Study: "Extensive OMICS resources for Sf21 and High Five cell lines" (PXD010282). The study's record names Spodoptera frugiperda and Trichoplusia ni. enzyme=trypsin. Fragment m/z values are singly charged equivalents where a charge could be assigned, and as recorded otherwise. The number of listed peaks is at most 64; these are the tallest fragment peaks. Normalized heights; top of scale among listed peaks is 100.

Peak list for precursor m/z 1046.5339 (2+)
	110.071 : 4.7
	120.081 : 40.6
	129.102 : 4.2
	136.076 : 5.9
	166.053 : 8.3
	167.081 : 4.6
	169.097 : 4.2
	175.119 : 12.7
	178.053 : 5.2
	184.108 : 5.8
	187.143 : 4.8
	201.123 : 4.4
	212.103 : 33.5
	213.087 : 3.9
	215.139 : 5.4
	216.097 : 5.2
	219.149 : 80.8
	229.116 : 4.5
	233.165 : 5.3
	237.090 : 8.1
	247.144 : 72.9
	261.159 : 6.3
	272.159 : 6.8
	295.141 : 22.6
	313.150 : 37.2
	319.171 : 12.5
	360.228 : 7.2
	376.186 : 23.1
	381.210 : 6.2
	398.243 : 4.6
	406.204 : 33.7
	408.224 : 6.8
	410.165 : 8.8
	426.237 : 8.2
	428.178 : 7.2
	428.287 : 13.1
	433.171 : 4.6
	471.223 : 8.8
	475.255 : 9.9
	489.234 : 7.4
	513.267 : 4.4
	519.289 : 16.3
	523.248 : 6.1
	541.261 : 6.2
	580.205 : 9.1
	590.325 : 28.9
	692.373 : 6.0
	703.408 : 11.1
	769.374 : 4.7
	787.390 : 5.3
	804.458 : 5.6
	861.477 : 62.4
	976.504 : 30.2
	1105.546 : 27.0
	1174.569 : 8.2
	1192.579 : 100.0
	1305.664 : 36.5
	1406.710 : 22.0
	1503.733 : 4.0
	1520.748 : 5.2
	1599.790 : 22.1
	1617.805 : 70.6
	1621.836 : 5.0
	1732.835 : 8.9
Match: VFLDPNTLSEDGTIALSGSR
Match confidence: 99%
Could also be: none
PTMs: none; Chemical formula: C90H146N24O33; Calculated mass: 2091.0484 Da; Precursor error: +2.3 ppm; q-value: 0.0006; Neutral mass: 2091.053 Da; Order not fixed by the main ion series: V1-F2, G18-S19
Peak annotations:
120.081,Imm-F
175.119,y1
184.108,int. PN-CO
187.143,int. TL-CO
201.123,int. LS
212.103,int. PN
213.087,int. DP
215.139,int. TL
216.097,int. NT
219.149,a2
229.116,int. LD
233.165,int. FL-CO
247.144,b2
261.159,int. FL
272.159,int. GTI
295.141,int. PNT-H2O
313.150,int. PNT
319.171,y3
360.228,b3
376.186,int. FLD
406.204,y4
426.237,int. PNTL
428.178,int. DPNT
475.255,b4
513.267,int. PNTLS
519.289,y5
590.325,y6
703.408,y7
787.390,b7
804.458,y8
861.477,y9
976.504,y10
1105.546,y11
1174.569,y12-H2O
1192.579,y12
1305.664,y13
1406.710,y14
1503.733,y15-NH3
1520.748,y15
1599.790,y16-H2O
1617.805,y16
1732.835,y17